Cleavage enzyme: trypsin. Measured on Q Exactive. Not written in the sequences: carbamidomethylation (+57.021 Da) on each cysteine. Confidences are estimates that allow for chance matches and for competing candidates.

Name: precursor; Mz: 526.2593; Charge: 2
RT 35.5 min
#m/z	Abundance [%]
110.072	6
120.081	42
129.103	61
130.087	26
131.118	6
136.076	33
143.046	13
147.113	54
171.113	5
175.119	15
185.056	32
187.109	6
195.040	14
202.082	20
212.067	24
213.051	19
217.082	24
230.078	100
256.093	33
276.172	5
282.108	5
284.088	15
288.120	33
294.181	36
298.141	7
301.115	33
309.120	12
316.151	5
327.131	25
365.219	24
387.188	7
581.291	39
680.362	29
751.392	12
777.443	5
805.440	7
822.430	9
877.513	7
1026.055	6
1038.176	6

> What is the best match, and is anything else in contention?
DNAAVSEAFK (confidence 99%)

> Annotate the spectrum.
b(2)	230.078
y(1)-H2O	129.103
y(1)	147.113
immonium F	120.081
y(5)	581.291
y(2)	294.181
int SEA	288.120
b(3)	301.115
y(6)	680.362
y(1)-NH3	130.087
int SE	217.082
y(3)	365.219
b(2)-H2O	212.067
a(2)	202.082
b(2)-NH3	213.051
b(3)-NH3	284.088
y(7)	751.392
y(8)	822.430
int VSE-H2O	298.141
int AVSE	387.188
int VS	187.109
int VSE	316.151
y(2)-H2O	276.172
int AV	171.113

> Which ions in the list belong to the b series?
b2 and b3.

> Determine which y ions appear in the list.
y1, y2, y3, y5, y6, y7 and y8.

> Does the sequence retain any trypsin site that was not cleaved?
Count: 0.

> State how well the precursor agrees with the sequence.
From the calculated m/z, 526.2564, an error of +5.6 ppm follows.